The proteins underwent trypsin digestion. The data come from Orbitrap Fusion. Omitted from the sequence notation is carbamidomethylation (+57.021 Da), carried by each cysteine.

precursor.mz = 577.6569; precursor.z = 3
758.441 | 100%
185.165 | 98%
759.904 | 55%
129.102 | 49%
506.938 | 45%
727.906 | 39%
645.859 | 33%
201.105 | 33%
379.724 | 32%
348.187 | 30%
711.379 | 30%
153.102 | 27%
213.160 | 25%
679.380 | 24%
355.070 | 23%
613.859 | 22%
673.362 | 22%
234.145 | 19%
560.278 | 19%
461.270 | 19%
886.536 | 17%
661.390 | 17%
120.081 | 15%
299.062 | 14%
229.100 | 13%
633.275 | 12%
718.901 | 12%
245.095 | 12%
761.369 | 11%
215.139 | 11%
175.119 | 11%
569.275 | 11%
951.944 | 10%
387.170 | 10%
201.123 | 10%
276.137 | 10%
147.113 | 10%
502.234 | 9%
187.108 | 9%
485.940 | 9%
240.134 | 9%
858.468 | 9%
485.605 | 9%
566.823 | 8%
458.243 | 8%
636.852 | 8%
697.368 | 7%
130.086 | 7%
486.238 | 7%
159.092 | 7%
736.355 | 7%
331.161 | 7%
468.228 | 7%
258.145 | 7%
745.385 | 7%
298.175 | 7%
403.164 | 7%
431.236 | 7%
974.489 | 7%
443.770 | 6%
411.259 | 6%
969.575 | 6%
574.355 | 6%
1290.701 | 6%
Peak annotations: {"y1-H2O+": 129.10, "y1-NH3+": 130.09, "y1+": 147.11, "a2+": 185.17, "internal PM-CO": 201.11, "internal TV": 201.12, "b2+": 213.16, "internal PM": 229.10, "y2+": 234.15, "internal GTV-H2O": 240.13, "internal GTV": 258.15, "internal M[Oxidation]K": 276.14, "internal PSI": 298.18, "y3-NH3+": 331.16, "y3+": 348.19, "y7++": 379.72, "internal PMGT": 387.17, "internal PSII": 411.26, "y8++": 443.77, "y4+": 461.27, "internal PMGTV": 486.24, "y14+++": 506.94, "y10++": 566.82, "y5+": 574.36, "y12-CH4SO++": 613.86, "internal PMGTVM[Oxidation]": 633.28, "y12-H2O++": 636.85, "y12++": 645.86, "y6+": 661.39, "y13-CH4SO++": 679.38, "y13++": 711.38, "y14-CH4SO++": 727.91, "y7+": 758.44, "y14++": 759.90, "y8+": 886.54, "y9-CH4SO+": 969.58, "y12+": 1290.70}
Call: IVPMGTVM[Oxidation]KPSIINSK (0.99)
PTMs: oxidation on M8
Elemental formula: C76H135N19O22S2
Calculated mass: 1729.9470 Da
Precursor error: +1.1 ppm
Intensity explained: 73%
Cleavages seen: 12 of 15
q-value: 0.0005
Order taken from the database: I1-V2, G5-T6, V7-M8